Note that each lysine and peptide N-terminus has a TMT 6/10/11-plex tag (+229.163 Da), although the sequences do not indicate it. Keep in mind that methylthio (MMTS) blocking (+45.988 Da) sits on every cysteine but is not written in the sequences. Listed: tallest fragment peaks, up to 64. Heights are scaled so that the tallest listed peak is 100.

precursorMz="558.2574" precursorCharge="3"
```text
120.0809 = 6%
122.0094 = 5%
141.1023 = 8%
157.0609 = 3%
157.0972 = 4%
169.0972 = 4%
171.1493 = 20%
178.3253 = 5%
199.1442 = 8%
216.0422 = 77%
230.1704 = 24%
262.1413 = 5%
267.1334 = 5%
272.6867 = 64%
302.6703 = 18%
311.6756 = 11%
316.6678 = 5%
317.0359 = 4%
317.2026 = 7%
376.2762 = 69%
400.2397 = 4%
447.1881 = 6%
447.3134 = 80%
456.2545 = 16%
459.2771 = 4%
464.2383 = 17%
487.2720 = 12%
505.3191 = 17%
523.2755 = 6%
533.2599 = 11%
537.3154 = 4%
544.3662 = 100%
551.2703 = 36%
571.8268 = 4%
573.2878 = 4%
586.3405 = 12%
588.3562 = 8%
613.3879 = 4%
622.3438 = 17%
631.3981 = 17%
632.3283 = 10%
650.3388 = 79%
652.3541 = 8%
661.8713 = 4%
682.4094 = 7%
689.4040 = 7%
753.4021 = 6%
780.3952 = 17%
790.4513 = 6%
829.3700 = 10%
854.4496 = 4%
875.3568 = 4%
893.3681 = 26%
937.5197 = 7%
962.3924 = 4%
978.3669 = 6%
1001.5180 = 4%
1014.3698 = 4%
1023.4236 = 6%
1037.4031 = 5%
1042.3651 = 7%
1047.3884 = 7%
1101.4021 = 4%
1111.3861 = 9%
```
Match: SM(+15.99)SVY(+79.97)CSPAK
Match probability: 99%
Mods: oxidation on M2 and phosphorylation on Y5 | Intensity explained: 76% | Cleavages seen: 9 of 9 | Source protein: Sarcoplasmic/endoplasmic reticulum calcium ATPase 1 (Atp2a1, Q8R429) | Position in protein: 493-502 | Observed mass: 1671.750 Da
Fragment ions:
* 141.1023 = internal PA-CO
* 169.0972 = internal PA
* 216.0422 = imm Y(ph)
* 230.1704 = cleaved tag
* 272.6867 = y3++
* 317.2026 = b1+
* 376.2762 = y1+
* 400.2397 = b2-CH4SO+
* 447.3134 = y2+
* 464.2383 = b2+
* 487.2720 = b3-CH4SO+
* 523.2755 = a3+
* 533.2599 = b3-H2O+
* 544.3662 = y3+
* 551.2703 = b3+
* 586.3405 = b4-CH4SO+
* 613.3879 = y4-H2O+
* 622.3438 = a4+
* 631.3981 = y4+
* 632.3283 = b4-H2O+
* 650.3388 = b4+
* 780.3952 = y5+
* 829.3700 = b5-CH4SO+
* 875.3568 = b5-H2O+
* 893.3681 = b5+
* 978.3669 = b6-CH4SO+
* 1014.3698 = a6+
* 1023.4236 = y6+
* 1042.3651 = b6+
* 1111.3861 = b7-H2O+

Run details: The sample was taken from Mus musculus. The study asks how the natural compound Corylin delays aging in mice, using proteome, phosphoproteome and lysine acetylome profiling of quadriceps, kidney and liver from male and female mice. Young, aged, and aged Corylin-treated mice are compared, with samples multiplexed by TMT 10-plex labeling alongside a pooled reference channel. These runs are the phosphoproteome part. Sample conditions: strain: C57BL/6J; material: quadriceps muscle; extract: TiO2 phosphopeptide enrichment (acetyl-lysine flow-through); sex: male; mixed groups: young, aged, aged + Corylin, pooled reference. The proteins were cleaved with trypsin. MS instrument: Orbitrap Fusion Lumos.